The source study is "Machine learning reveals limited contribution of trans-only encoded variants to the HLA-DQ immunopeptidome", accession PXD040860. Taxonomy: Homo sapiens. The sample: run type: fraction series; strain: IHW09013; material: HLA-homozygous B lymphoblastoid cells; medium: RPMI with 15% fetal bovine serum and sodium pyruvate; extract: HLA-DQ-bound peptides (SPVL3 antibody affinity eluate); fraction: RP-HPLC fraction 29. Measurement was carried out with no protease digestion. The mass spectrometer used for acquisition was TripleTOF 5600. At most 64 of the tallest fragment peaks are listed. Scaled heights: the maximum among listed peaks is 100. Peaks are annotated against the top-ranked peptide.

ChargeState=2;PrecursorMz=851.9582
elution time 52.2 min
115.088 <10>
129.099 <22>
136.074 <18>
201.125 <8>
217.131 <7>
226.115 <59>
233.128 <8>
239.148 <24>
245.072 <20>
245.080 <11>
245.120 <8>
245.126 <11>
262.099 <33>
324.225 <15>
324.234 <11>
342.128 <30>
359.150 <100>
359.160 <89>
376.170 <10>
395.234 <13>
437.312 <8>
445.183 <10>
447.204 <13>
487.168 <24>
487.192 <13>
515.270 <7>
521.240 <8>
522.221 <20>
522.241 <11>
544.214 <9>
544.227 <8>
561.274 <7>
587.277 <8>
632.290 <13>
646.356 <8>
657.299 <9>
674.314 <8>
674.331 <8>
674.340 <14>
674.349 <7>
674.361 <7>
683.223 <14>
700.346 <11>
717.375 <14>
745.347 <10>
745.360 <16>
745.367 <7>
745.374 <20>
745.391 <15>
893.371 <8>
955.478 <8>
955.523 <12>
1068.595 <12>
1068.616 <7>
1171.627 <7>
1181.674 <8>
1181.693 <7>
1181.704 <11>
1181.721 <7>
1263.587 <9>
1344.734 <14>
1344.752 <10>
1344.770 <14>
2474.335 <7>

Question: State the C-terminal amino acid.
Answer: Aspartate, written D.

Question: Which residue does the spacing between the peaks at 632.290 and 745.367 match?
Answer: A gap of 113.077 fits leucine or isoleucine (L/I), residue mass 113.084.

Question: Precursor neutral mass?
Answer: With 1.00728 as the proton mass, (m/z − 1.00728) × 2 = 1701.902 Da.

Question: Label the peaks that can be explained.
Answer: y2 = 262.099; y3 = 359.160; y4 = 522.221; b4 = 447.204; b6 = 632.290; b7 = 745.367; b9 = 955.523; b10 = 1068.595; b11 = 1181.674; b12 = 1344.734; y2-NH3 = 245.080; y3-NH3 = 342.128; a7 = 717.375; internal-IPL = 324.225; internal-PFM = 376.170; internal-IPLL = 437.312; internal-PFMANI = 674.331; immonium Y = 136.074

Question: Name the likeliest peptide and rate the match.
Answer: APFMANIPLLLYPQD
Estimated confidence: high, 99%

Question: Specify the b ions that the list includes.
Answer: b4, b6, b7, b9, b10, b11 and b12.

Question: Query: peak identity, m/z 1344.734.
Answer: mz=1344.734; ion=b12; description=the first 12 residues (APFMANIPLLLY), charge 1+

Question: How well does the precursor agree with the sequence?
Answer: Error +12.8 ppm vs. calculated m/z 851.9473.